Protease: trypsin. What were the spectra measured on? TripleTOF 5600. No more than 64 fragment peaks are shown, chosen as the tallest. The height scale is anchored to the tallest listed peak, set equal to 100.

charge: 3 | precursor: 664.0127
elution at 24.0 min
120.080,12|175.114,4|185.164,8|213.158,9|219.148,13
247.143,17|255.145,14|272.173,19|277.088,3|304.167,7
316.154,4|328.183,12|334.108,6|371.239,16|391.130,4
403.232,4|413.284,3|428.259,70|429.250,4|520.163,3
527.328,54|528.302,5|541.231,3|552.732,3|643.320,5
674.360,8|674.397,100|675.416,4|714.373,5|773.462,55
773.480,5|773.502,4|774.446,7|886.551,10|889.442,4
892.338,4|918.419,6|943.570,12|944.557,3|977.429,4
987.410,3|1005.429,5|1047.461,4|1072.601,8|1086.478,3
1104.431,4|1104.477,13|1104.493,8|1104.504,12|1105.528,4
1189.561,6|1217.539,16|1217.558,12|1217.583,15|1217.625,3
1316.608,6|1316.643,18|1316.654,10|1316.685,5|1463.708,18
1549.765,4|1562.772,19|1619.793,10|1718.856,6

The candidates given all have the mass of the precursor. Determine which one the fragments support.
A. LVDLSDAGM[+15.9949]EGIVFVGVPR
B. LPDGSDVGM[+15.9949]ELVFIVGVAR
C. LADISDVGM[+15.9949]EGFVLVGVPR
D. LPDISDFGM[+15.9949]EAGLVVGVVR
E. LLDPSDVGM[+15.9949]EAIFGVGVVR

A fits best. b and y ions matched in the spectrum: 27 for A, 1 for B, 16 for C, 2 for D and 1 for E.

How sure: 99%
What each peak is: 120.080 -> immonium F; 175.114 -> y1; 185.164 -> a2; 213.158 -> b2; 219.148 -> internal VF-CO; 247.143 -> internal VF; 255.145 -> y2-NH3; 272.173 -> y2; 277.088 -> internal M[+15.9949]E; 304.167 -> internal FVG; 316.154 -> internal DLS; 328.183 -> b3; 334.108 -> internal GM[+15.9949]E; 371.239 -> y3; 391.130 -> internal DAGM[+15.9949]; 403.232 -> internal VFVG; 428.259 -> y4; 527.328 -> y5; 528.302 -> b5; 643.320 -> b6; 674.360 -> y13(2+); 674.397 -> y6; 714.373 -> b7; 773.462 -> y7; 886.551 -> y8; 889.442 -> y17(2+); 918.419 -> b9; 943.570 -> y9; 1047.461 -> b10; 1072.601 -> y10; 1086.478 -> b11-H2O; 1104.493 -> b11; 1189.561 -> a12; 1217.583 -> b12; 1316.643 -> b13; 1463.708 -> b14; 1549.765 -> y15; 1562.772 -> b15; 1619.793 -> b16; 1718.856 -> b17